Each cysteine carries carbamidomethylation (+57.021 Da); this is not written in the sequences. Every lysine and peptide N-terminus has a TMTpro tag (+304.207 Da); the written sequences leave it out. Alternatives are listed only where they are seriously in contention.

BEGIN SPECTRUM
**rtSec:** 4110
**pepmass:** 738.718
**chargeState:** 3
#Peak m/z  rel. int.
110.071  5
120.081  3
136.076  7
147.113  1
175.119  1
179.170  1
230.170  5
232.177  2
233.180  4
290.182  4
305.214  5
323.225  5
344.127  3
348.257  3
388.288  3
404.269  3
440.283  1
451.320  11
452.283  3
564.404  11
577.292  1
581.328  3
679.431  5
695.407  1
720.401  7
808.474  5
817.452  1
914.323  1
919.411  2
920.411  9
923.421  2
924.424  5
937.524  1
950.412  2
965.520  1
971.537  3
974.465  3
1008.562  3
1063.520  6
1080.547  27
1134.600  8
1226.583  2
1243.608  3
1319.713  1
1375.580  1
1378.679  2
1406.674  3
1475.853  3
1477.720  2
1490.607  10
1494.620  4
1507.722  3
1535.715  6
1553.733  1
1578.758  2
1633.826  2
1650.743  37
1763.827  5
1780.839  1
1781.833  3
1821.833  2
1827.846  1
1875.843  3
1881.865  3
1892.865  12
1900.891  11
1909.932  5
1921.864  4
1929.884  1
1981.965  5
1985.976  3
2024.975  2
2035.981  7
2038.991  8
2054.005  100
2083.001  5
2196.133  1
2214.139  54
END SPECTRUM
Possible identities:
#1 FERPMDYYEDLK (99%)
Mods: only the fixed ones
Formula: C89[13C]14H154N18[15N]4O29S
Backbone bonds with an ion: 10 of 11
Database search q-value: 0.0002
Protein's organism: Rattus norvegicus
Measured neutral mass: 2213.132 Da
Order not shown by the fragments: P4-M5
Labelled peaks:
mz,ion
120.081,immonium F
136.076,immonium Y
305.214,tag ion
344.127,internal PMD
451.320,y1
452.283,b1
564.404,y2
581.328,b2
679.431,y3
720.401,b3-NH3
808.474,y4
817.452,b4-NH3
937.524,a5
965.520,b5
971.537,y5
1063.520,b6-NH3
1080.547,b6
1134.600,y6
1226.583,b7-NH3
1243.608,b7
1378.679,a8
1406.674,b8
1477.720,y9
1507.722,a9
1535.715,b9
1633.826,y10
1650.743,b10
1763.827,b11
2214.139,precursor

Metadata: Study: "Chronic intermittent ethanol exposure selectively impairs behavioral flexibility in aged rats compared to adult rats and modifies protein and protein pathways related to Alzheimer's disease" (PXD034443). The origin of the sample is Rattus norvegicus. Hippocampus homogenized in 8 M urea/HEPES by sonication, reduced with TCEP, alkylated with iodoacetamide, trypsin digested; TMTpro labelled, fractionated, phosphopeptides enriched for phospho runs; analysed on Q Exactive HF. The digest was prepared with trypsin. Source instrument: Q Exactive HF.